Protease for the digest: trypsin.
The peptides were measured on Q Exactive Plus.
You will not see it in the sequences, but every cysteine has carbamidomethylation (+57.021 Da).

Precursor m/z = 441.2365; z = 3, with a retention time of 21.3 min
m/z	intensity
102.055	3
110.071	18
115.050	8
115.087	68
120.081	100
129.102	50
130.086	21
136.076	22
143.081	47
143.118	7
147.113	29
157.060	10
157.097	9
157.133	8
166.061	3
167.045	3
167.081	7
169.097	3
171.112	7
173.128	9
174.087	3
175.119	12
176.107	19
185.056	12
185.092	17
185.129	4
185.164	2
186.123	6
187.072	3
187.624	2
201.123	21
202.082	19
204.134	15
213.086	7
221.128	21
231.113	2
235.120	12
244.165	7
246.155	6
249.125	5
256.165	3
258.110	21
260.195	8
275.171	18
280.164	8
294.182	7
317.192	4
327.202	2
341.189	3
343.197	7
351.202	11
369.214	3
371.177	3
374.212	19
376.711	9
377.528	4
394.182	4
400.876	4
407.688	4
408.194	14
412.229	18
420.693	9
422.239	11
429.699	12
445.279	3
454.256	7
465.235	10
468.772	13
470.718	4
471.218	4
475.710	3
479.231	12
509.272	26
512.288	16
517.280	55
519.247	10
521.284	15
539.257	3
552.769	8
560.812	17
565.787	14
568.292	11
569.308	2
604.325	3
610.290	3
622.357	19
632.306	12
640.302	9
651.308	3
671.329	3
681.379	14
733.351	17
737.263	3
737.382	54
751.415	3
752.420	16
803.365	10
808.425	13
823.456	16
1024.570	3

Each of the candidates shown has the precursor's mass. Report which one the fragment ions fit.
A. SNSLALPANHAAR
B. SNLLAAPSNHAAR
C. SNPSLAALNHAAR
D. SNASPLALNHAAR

Answer: C
b and y ions matched in the spectrum: 7 for A, 7 for B, 15 for C and 11 for D.

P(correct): 99%
Fragment matches: y1 at 175.119; y2 at 246.155; y3 at 317.192; y4 at 454.256; y5 at 568.292; y6 at 681.379; y6^2 at 341.189; y7 at 752.420; y7^2 at 376.711; y8 at 823.456; y8^2 at 412.229; y9^2 at 468.772; y10^2 at 512.288; y11^2 at 560.812; y11^3 at 374.212; b2 at 202.082; b2-17 at 185.056; b8-17 at 737.382; b12-17^2 at 565.787; a2 at 174.087; internal-LAA at 256.165; internal-SLAA at 343.197; internal-PSLA at 369.214; internal-NHAA at 394.182; imm. H at 110.071
Looks chimeric with: AADLSAGFK (2+, m/z 440.23): b2 at 143.081; y1 at 147.113; b3 at 258.110; y2 at 294.182; y3 at 351.202; y4 at 422.239; y5 at 509.272; y6 at 622.357; b8 at 733.351